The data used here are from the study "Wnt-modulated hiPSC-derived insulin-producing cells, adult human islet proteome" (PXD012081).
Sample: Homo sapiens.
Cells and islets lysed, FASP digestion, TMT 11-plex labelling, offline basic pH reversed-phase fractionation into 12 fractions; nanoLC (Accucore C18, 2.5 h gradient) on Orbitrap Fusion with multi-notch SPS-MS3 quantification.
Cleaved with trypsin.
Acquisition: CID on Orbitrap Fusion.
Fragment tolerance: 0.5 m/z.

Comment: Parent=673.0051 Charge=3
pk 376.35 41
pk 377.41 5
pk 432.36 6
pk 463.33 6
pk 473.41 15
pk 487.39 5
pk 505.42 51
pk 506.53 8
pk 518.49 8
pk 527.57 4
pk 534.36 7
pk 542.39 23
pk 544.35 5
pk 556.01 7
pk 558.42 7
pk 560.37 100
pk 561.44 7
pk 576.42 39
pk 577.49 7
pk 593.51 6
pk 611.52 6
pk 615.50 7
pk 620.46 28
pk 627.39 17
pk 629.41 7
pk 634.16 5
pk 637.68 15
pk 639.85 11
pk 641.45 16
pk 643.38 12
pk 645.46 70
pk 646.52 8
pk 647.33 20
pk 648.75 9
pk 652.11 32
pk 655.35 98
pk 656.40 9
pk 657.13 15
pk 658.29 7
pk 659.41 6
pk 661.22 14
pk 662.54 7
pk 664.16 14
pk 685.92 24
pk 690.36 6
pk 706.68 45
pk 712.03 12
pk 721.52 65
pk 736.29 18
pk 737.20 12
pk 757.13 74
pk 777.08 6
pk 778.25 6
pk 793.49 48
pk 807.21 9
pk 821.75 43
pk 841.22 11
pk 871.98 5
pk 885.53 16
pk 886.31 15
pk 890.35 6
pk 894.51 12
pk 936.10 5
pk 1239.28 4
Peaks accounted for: {"376.35": "y1", "505.42": "y2", "576.42": "y3", "527.57": "b7++", "620.46": "b9++", "685.92": "b10++", "721.52": "b11++", "757.13": "b12++", "821.75": "b13++", "487.39": "y2-H2O", "558.42": "y3-H2O", "629.41": "y4-H2O", "518.49": "b7-H2O++", "611.52": "b9-H2O++", "647.33": "y4 or y10-H2O++", "506.53": "y2 13C", "577.49": "y3 13C"}
Suggested sequence: [+229.1629]-M[+15.9949]SELPSYGEMAAEK[+229.1629]
Certainty: near certain, 98%
Not ruled out: n/a
Molecular formula: C81[13C]8H143N17[15N]2O29S2
Monoisotopic mass: 2015.9950 Da
Precursor mass error: -0.7 ppm
Share of listed intensity explained: 36%
Cleavages seen: 6 of 13
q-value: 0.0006
Source protein: EH domain-binding protein 1 (EHBP1, Q8NDI1)
Residues: 882-895
Precursor neutral mass: 2015.993 Da
Residues whose order the peaks leave open: M1-Y7, G8-E9